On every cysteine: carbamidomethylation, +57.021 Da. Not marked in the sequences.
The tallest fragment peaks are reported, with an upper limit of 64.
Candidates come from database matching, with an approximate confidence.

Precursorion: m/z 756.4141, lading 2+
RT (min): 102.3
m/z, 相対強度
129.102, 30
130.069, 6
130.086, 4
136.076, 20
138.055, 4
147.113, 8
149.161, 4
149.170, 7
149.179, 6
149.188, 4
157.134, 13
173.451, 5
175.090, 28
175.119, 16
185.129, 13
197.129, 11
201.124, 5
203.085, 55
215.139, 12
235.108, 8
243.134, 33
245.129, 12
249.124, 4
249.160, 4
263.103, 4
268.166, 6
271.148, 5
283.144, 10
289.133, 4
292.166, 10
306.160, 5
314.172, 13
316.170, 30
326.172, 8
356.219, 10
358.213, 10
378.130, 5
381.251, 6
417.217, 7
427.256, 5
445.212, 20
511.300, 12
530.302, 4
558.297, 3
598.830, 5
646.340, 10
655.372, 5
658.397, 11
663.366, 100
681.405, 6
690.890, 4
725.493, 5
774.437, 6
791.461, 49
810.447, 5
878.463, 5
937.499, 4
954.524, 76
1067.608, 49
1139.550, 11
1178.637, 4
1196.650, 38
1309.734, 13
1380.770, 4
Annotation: 663.366 [y5], 954.524 [y7], 203.085 [b2], 791.461 [y6], 1067.608 [y8], 1196.650 [y9], 243.134 [internal LE], 316.170 [b3], 175.090 [a2], 136.076 [Imm-Y], 445.212 [b4], 175.119 [y1], 185.129 [internal AL], 1309.734 [y10], 157.134 [internal AL-CO], 314.172 [internal ALE], 215.139 [internal LE-CO], 245.129 [internal PF], 646.340 [y5-NH3], 358.213 [internal PFI], 356.219 [internal LEL], 292.166 [internal YK], 417.217 [a4], 774.437 [y6-NH3], 598.830 [y9++], 655.372 [y10++], 306.160 [y2], 427.256 [internal ALEL], 690.890 [y11++], 1380.770 [y11], 530.302 [a5], 289.133 [y2-NH3], 937.499 [y7-NH3], 1178.637 [y9-H2O], 558.297 [b5]
Call: MALELYKPFIMR (0.90)
PTMs: none
Chemical formula: C71H114N16O16S2
Backbone bonds with an ion: 9 of 11
Taxon: Fusobacterium nucleatum
Measured neutral mass: 1510.814 Da
Order not shown by the fragments: P8-I10

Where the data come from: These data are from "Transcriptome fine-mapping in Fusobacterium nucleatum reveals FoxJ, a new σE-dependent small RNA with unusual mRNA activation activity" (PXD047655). This one is from Fusobacterium nucleatum subsp. nucleatum ATCC 23726. Sample conditions: strain: ATCC 23726; material: cells; genome: NZ_CP028109.1. Enzyme used for proteolysis: trypsin. MS/MS on Orbitrap Fusion, fragmentation by HCD.